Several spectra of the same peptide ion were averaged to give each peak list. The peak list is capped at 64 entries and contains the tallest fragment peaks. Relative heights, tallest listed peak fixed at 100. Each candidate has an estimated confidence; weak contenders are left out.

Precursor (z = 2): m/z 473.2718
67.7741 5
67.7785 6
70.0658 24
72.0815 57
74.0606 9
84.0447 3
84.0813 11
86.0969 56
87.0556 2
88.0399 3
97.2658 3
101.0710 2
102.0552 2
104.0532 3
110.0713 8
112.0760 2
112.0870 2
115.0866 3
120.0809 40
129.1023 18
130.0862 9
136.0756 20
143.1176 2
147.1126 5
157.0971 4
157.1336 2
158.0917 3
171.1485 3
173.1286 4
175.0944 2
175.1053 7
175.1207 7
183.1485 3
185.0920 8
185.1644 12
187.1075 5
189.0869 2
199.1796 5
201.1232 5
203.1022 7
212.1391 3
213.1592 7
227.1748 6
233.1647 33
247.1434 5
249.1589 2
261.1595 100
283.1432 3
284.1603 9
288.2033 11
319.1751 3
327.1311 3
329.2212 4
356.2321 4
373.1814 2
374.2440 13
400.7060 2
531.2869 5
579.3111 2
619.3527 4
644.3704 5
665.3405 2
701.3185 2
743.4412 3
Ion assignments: [(72.0815, "immonium V"), (74.0606, "a1"), (84.0447, "immonium Q-NH3"), (86.0969, "immonium L/I"), (88.0399, "immonium D"), (101.0710, "immonium Q"), (112.0870, "immonium R-NH3"), (158.0917, "y1-NH3"), (175.1053, "a2"), (175.1207, "y1"), (185.0920, "b2-H2O"), (203.1022, "b2"), (284.1603, "b3-H2O"), (288.2033, "y2"), (531.2869, "y4"), (644.3704, "y5"), (743.4412, "y6")]
Top candidate: TTVLQDLR
Conf.: confident, 99%
Also possible: -
Molecular formula: C40H72N12O14 | Theoretical neutral mass: 944.5291 Da | Cleavages seen: 5 of 7 | Organism: Escherichia coli | Order not fixed by the main ion series: Q5-D6

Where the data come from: The origin of the sample is Escherichia coli. These are HCD spectra.